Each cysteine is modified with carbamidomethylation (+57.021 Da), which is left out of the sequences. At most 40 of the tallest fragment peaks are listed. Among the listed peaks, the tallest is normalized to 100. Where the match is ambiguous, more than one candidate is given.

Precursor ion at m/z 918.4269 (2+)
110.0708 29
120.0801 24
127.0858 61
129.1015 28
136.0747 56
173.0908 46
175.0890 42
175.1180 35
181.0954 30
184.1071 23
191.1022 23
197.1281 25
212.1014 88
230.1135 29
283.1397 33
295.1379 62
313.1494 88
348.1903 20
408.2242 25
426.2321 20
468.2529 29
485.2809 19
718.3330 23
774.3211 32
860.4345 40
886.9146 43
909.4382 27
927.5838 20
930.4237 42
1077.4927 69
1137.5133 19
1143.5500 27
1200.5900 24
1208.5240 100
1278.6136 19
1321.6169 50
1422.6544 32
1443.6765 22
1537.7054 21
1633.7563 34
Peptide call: AMPNTLMFRPADGNETA
Confidence in the match: very high, 99%
Modifications: none
Chemical formula: C77H122N22O26S2
Calculated monoisotopic mass: 1834.8342 Da
Precursor error: +2.7 ppm
Intensity explained: 45%
Backbone bonds with an ion: 8 of 16
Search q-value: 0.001
Observed mass: 1834.839 Da
Stretches of unproven order: A1-M2, P3-N4, P10-E15, T16-A17
Peak labels:
ion	m/z
y11	1208.5240
PNT internal	313.1494
y10	1077.4927
PNT-H2O internal	295.1379
y12	1321.6169
y2-H2O	173.0908
y9	930.4237
a2	175.0890
y15	1633.7563
y13	1422.6544
y8	774.3211
imm(F)	120.0801
y2	191.1022
PNTL internal	426.2321

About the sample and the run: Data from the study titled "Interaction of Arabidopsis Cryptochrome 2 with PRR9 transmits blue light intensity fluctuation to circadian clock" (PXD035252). organism=Arabidopsis thaliana. Conditions of this sample: genotype: PRR9:PRR9-GFP transgenic; material: seedlings; treatment: blue light 40 µmol m-2 s-1; time: 5 h blue light from ZT0 (ZT5); medium: MS medium with 3% sucrose; extract: GFP-Trap immunoprecipitation of PRR9-GFP, on-bead trypsin digest. Enzymatic digestion was performed using trypsin. These are HCD spectra acquired on Orbitrap Fusion Lumos.